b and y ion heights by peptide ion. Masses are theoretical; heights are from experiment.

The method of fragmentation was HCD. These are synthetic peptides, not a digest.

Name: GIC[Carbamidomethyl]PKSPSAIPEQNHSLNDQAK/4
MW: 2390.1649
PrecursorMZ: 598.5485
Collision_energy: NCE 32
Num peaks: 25
147.113 7 y1
171.113 5 b2
218.150 4 y2
331.143 4 b3
346.208 5 y3
460.888 17 y12(3+)
575.278 5 y5
577.781 5 y10(2+)
642.302 7 y11(2+)
643.323 4 b6
655.333 2 y18(3+)
687.684 2 y19(3+)
688.362 5 y6
690.829 100 y12(2+)
741.027 6 y20(3+)
747.371 4 y13(2+)
775.394 11 y7
827.408 2 b8
874.932 4 y16(2+)
898.445 29 b9
912.453 5 y8
982.495 4 y18(2+)
1011.529 4 b10
1026.496 4 y9
1380.650 2 y12

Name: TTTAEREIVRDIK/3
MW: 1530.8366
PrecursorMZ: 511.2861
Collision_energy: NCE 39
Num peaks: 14
147.113 25 y1
203.103 17 b2
260.197 30 y2
375.224 2 y3
514.814 10 y8(2+)
531.325 2 y4
579.317 12 b10(2+)
614.854 28 y10(2+)
630.393 4 y5
636.831 25 b11(2+)
665.378 100 y11(2+)
715.902 33 y12(2+)
743.477 3 y6
872.520 3 y7

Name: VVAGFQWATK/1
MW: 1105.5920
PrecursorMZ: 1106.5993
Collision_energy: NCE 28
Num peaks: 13
248.160 8 y2
319.198 12 y3
327.203 6 b4
474.271 16 b5
505.277 100 y4
602.330 31 b6
633.336 45 y5
780.404 15 y6
788.409 59 b7
837.425 32 y7
859.446 47 b8
908.462 66 y8
960.494 18 b9

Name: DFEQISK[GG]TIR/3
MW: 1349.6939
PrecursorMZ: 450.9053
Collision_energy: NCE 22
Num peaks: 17
175.119 11 y1
263.103 45 b2
288.203 9 y2
316.198 19 y4(2+)
359.714 61 y5(2+)
389.251 41 y3
392.145 11 b3
416.256 28 y6(2+)
480.285 21 y7(2+)
481.733 1 b7(2+)
520.204 16 b4
544.807 100 y8(2+)
618.341 9 y9(2+)
631.389 12 y4
633.288 10 b5
718.421 36 y5
831.505 18 y6